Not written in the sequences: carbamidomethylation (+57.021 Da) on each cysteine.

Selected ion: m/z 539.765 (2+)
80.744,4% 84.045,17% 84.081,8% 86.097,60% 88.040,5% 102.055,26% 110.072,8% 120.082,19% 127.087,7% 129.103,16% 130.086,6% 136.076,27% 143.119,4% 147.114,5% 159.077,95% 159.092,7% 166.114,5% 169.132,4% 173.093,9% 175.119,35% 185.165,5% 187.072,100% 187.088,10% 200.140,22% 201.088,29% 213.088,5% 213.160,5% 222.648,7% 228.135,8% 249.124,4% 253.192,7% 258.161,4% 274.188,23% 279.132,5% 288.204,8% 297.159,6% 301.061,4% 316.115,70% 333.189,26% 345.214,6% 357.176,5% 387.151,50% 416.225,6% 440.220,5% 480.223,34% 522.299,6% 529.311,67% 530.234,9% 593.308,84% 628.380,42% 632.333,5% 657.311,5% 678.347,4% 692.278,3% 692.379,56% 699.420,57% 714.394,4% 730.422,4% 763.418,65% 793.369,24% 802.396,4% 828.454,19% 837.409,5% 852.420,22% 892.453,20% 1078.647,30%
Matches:
  DAEAVIM(+15.99)GTR (confidence 99%)
Molecular formula: C43H75N13O17S
Intensity explained: 73%
Bond coverage: 7 of 9
Taxon: Sordaria macrospora
Neutral mass: 1077.515 Da
Order not shown by the fragments: D1-A2, G8-T9
Fragment matches:
187.072 b2
159.077 a2
593.308 y5
316.115 b3
529.311 y5-64
763.418 y7
86.097 imm. L/I
699.420 y7-64
692.379 y6
387.151 b4
628.380 y6-64
175.119 y1
480.223 y4
201.088 internal AE
333.189 y3
102.055 imm. E
892.453 y8
828.454 y8-64
84.045 imm. E-18
173.093 internal AE-28
416.225 y4-64
297.159 y5^2+
213.160 internal VI
185.165 internal VI-28
88.040 a1

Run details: In terms of species, the sample is from Sordaria macrospora. Recorded for this sample: material: mycelium; medium: biomalt maize medium (BMM), liquid; time: 3 days growth; extract: anti-TagRFP-T pulldown, in-gel tryptic digest. Proteolysis: trypsin. Acquired on Q Exactive HF. The peak lists were processed by MaxQuant, which moves fragments of known charge to their 1+ m/z.